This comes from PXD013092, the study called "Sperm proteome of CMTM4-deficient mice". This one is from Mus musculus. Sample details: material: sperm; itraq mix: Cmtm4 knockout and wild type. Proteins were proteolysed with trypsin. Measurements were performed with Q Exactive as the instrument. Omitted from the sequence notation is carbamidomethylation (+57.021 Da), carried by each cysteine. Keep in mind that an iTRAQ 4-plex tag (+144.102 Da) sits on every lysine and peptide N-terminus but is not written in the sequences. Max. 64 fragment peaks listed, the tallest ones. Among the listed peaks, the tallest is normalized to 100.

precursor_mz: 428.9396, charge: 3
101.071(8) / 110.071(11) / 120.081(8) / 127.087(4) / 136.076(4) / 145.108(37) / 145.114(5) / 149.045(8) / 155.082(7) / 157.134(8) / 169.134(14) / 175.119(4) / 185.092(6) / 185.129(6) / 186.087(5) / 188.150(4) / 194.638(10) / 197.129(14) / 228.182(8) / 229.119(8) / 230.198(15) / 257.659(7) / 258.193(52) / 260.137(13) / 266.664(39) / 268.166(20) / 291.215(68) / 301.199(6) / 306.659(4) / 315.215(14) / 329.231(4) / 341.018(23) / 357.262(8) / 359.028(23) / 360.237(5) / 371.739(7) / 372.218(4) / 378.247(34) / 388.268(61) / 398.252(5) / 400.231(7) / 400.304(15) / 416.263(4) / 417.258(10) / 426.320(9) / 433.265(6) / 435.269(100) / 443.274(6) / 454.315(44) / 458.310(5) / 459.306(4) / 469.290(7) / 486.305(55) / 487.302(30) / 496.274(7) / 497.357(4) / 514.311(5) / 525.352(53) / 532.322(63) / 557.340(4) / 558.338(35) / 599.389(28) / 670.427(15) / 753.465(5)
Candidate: LVEIAQVPK (0.90)
Modifications: only the fixed ones; Calculated mass: 1283.8057 Da; Precursor error: -6.8 ppm; Share of listed intensity explained: 33%; Cleavages seen: 7 of 8; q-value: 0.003; Species: Mus musculus; Precursor neutral mass: 1283.797 Da; Residues the ladder does not order: Q6-V7
Assigned peaks:
| m/z | ion |
|---|---|
| 291.215 | y1 |
| 388.268 | y2 |
| 486.305 | b3 |
| 258.193 | b1 |
| 145.108 | intact tag |
| 599.389 | b4 |
| 230.198 | a1 |
| 670.427 | b5 |
| 194.638 | y2++ |
| 101.071 | imm. Q |
| 357.262 | b2 |
| 458.310 | a3 |